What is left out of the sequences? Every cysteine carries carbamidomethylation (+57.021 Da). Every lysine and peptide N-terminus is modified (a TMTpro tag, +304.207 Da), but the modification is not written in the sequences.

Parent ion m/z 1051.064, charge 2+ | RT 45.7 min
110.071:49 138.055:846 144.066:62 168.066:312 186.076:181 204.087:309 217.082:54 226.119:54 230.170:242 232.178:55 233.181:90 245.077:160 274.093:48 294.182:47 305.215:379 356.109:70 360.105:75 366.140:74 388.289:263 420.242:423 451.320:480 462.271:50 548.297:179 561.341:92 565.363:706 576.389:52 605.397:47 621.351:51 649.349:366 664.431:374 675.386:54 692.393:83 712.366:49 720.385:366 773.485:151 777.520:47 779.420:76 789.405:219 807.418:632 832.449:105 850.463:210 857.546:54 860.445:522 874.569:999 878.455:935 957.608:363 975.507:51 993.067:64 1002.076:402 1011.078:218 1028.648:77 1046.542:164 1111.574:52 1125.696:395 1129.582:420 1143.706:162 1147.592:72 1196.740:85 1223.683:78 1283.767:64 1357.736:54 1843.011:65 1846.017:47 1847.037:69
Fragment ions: {"y1 +K": 451.320, "y2 +N": 565.363, "y3 +V": 664.431, "y4 +L": 777.520, "y5 +P": 874.569, "y8 +PAT(+79.97)": 1223.683, "b1 +D": 420.242, "b2 +Q": 548.297, "b3 +T": 649.349, "b4 +A": 720.385, "b5 +S": 807.418, "b6 +A": 878.455, "b7 +P": 975.507, "b8 +A": 1046.542, "y5-NH3": 857.546, "y6-H3PO4": 957.608, "y7-H3PO4": 1028.648, "y8-H3PO4": 1125.696, "y9-H3PO4": 1196.740, "y10-H3PO4": 1283.767, "y13-H2O^2": 832.449, "b5-H2O": 789.405, "b6-H2O": 860.445, "b9-H3PO4": 1129.582, "a3": 621.351, "a4": 692.393, "a5": 779.420, "a6": 850.463, "parent-H3PO4^2": 1002.076, "whole tag": 305.215}
Leading candidate: DQTASAPAT(+79.97)PLVNK - 99%
Mods: phosphorylation on T9 | Formula: C76[13C]14H152N19[15N]4O31P | Explained intensity: 68% | Cleavages seen: 13 of 13 | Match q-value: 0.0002 | Source protein: Cordon-bleu protein-like 1 (COBLL1, Q53SF7) | Location: 252-265 | Observed mass: 2100.113 Da | Stretches of unproven order: none

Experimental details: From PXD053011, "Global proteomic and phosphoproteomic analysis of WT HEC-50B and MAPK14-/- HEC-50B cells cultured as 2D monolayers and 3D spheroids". organism=Homo sapiens. Conditions of this sample: strain: HEC-50B; material: cells; time: 12 days culture; extract: phosphopeptides (Fe-NTA enrichment); mixed conditions: wild type and MAPK14 knockout, 2D monolayer and 3D spheroid; fraction: 3. Digestion was done with trypsin. Fragmentation was carried out by HCD, with Orbitrap Exploris 480 as the instrument.